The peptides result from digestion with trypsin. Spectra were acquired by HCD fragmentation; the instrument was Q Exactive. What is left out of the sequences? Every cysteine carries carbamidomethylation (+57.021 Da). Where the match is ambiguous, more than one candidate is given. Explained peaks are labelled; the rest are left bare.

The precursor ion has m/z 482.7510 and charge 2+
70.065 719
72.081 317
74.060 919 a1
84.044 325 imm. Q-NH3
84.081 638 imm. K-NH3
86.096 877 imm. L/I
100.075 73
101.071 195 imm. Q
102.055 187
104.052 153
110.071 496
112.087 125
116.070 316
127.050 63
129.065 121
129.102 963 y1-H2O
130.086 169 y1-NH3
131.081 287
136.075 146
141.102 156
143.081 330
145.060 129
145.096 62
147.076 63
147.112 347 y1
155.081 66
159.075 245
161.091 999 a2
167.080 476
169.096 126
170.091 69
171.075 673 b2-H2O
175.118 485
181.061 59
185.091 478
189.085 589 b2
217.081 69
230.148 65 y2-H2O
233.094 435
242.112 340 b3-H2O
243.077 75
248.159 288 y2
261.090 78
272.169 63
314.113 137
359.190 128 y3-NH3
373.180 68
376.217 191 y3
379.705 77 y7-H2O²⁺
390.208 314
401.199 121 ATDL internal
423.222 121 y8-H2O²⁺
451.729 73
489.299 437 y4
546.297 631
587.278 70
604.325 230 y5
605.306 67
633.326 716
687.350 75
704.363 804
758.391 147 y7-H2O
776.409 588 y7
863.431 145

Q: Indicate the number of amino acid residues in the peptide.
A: Peptide length = 9 residues.

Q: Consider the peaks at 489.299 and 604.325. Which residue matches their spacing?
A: Observed 115.026, residue mass 115.027, matched to aspartate (D).

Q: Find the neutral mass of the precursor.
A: 963.487 Da, from (m/z − 1.00728) × 2.

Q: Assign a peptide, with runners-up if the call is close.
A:
#1 TSATDLQTK, 99%

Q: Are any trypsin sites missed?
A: Missed sites: 0.

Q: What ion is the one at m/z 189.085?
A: The signal at m/z 189.085 is annotated b2: the first 2 residues (TS), charge 1+.

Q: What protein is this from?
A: 3'(2'),5'-bisphosphate nucleotidase 1 (Bpnt1, Q9Z0S1), residues 41 to 49.

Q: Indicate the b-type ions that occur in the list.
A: b2.